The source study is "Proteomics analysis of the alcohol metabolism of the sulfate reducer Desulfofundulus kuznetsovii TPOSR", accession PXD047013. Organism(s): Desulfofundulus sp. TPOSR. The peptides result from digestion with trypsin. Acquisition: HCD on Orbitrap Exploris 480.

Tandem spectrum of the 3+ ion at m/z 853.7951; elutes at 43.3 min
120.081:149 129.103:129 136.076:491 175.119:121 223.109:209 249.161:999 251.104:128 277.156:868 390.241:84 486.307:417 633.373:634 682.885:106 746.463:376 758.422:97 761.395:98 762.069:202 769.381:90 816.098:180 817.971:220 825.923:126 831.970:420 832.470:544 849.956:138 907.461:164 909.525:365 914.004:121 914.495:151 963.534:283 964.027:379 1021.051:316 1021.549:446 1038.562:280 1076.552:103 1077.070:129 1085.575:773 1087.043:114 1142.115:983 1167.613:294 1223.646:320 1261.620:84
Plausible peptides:
#1 IYIEDVKREFVEEYIFPTLR (confidence 99%)
Calculated mass: 2558.3421 Da; Matched intensity: 79%; Backbone bonds with an ion: 14 of 19; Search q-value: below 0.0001; Protein match: Argininosuccinate synthase (argG, A0A1M6J1U4)
Identified fragments: imm(F) (120.081); imm(Y) (136.076); y1 (175.119); a2 (249.161); b2 (277.156); b3 (390.241); y4 (486.307); y5 (633.373); y6 (746.463); b12^2+ (761.395); y19^3+ (816.098); b13^2+ (825.923); y13^2+ (849.956); b14^2+ (907.461); y7 (909.525); y14^2+ (914.004); y15^2+ (963.534); y15^2+ M+1 (964.027); y16^2+ (1021.051); y8-17 (1021.549); y8 (1038.562); y17-18^2+ (1076.552); b17-18^2+ (1077.070); y17^2+ (1085.575); y18^2+ (1142.115); y9 (1167.613); y19^2+ (1223.646)